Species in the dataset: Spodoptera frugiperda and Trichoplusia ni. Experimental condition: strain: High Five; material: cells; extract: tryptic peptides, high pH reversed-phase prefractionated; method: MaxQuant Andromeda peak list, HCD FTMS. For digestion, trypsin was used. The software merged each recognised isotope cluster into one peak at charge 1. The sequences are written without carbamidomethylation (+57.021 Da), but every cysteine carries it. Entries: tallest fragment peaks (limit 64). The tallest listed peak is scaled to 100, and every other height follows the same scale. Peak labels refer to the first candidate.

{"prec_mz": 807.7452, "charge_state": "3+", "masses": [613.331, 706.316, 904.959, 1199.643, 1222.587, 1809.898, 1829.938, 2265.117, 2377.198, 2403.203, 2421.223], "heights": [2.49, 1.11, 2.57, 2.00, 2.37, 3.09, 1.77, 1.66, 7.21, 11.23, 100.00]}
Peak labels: 1222.59 (y11); 904.96 (y16²⁺); 2265.12 (y20); 613.33 (b5); 1199.64 (b10); 1829.94 (b16); 2421.22 (prec)
Leading candidate: RDLIDTVTERPTTTTETQTSR
Posterior probability: 0.60
Next best: none in contention
Precursor neutral mass: 2420.214 Da